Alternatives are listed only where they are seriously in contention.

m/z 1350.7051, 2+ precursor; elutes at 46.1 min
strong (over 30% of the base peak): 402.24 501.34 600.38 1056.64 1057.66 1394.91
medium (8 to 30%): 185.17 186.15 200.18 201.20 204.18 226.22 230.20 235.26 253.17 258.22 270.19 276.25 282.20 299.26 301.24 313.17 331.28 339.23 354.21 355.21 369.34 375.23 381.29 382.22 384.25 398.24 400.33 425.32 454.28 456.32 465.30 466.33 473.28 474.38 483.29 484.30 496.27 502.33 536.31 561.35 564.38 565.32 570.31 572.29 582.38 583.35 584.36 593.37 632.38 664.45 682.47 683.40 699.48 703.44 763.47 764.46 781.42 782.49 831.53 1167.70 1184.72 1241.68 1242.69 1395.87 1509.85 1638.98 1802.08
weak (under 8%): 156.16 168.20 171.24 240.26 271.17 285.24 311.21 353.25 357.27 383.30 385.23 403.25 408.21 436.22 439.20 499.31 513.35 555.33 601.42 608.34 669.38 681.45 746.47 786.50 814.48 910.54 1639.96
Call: TTQAVVVSLYEDPIQPQQAASVVEK, probability 99%
Modifications: none
Mass error: -2.3 ppm
Backbone bonds with an ion: 19 of 24
Peak annotations: 276.25: y2, 375.23: y3, 474.38: y4, 561.35: y5, 632.38: y6, 703.44: y7, 831.53: y8, 1056.64: y10, 1184.72: y11, 1394.91: y13, 1509.85: y14, 1638.98: y15, 1802.08: y16, 331.28: b3, 402.24: b4, 501.34: b5, 600.38: b6, 699.48: b7, 786.50: b8, 258.22: y2-H2O, 357.27: y3-H2O, 456.32: y4-H2O, 814.48: y8-NH3, 1167.70: y11-NH3, 746.47: y14-H2O++, 185.17: b2-H2O, 313.17: b3-H2O, 384.25: b4-H2O, 483.29: b5-H2O, 582.38: b6-H2O, 681.45: b7-H2O, 682.47: b7-NH3, 473.28: a5, 572.29: a6, 403.25: b4 isotope, 502.33: b5 isotope, 601.42: b6 isotope, 1057.66: y10 isotope, 1395.87: y13 isotope, 1639.96: y15 isotope

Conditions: Species sampled: Apis mellifera. The sample: material: hemocytes; extract: cell-surface tryptic shaving peptides. Digestion of the proteins employed trypsin. Acquisition: HCD on Orbitrap Exploris 240. Fragment m/z values are accurate only to about 0.5.